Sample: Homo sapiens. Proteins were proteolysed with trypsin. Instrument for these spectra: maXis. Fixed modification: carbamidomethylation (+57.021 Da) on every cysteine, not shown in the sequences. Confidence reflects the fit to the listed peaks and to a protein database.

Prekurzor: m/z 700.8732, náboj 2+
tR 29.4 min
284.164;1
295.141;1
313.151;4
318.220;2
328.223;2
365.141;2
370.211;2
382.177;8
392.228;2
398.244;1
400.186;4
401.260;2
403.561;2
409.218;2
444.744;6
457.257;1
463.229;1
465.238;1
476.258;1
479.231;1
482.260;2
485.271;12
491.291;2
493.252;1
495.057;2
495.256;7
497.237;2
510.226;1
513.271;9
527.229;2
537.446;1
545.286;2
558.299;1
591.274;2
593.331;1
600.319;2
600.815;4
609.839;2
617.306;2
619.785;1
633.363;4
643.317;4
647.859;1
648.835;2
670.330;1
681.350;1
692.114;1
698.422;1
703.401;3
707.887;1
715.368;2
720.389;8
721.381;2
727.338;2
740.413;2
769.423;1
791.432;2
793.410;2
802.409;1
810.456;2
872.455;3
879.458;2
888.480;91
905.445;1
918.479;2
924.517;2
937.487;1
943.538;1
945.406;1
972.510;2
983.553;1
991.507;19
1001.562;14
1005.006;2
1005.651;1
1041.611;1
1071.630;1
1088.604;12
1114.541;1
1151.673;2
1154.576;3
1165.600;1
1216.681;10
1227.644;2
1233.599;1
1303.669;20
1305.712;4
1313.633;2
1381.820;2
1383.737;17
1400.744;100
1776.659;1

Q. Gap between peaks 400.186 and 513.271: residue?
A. gap=113.085; residue=leucine or isoleucine (L/I); residue mass=113.084

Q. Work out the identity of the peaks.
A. {"y5": 633.363, "y6 +S": 720.389, "y7 +A": 791.432, "y8 +P": 888.480, "y8^2+": 444.744, "y9 +L": 1001.562, "y10 +S": 1088.604, "y12 +SQ": 1303.669, "b3 +PSQ": 313.151, "b4 +S": 400.186, "b5 +L": 513.271, "b7 +PA": 681.350, "b9 +SH": 905.445, "y9-18": 983.553, "y11-17^2+": 600.319, "b3-18": 295.141, "b4-18": 382.177, "b5-18": 495.256, "a5": 485.271, "p": 1400.744}

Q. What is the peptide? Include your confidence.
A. PSQSLPASHAHLR 0.99

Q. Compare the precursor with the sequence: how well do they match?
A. Theoretical m/z = 700.8733, thus error = -0.1 ppm.

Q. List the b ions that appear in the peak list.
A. b3, b4, b5, b7 and b9.